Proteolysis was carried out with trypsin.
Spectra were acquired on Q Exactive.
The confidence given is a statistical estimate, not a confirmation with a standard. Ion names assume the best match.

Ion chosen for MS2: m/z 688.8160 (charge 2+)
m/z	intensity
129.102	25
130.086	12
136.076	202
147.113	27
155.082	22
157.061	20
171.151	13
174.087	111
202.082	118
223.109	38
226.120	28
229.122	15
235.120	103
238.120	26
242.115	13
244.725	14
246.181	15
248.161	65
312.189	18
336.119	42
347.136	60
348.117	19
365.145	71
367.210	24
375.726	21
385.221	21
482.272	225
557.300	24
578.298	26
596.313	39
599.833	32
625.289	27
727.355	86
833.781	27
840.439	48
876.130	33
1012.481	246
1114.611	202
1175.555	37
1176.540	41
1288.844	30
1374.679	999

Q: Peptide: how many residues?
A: It contains 12 residues.

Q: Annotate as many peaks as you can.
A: y1 at 147.113, y2 at 248.161, y3 at 385.221, y4 at 482.272, y5 at 596.313, y6 at 727.355, y7 at 840.439, y9 at 1012.481, y10 at 1175.555, b2 at 202.082, b3 at 365.145, y1-H2O at 129.102, y1-NH3 at 130.086, y3-H2O at 367.210, y5-H2O at 578.298, b3-H2O at 347.136, b3-NH3 at 348.117, a2 at 174.087, int PH at 235.120, int YGD at 336.119, immonium Y at 136.076

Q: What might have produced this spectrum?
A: NSYGDLMNPHTK
Est. probability: 0.99

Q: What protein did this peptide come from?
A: Merozoite surface protein 1 (MSP1, Q8I0U8), residues 445 to 456.